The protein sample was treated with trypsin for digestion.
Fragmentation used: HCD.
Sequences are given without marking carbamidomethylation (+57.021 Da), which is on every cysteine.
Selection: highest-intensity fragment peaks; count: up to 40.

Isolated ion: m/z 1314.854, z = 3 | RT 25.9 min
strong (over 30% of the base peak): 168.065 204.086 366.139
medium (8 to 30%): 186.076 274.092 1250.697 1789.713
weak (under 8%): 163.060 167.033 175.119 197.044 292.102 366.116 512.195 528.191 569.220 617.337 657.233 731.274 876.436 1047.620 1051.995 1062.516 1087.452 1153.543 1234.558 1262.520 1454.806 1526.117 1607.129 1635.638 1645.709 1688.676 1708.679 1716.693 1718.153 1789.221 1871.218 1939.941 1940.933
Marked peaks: none made
Sequence: unassigned
Precursor neutral mass: 3941.540 Da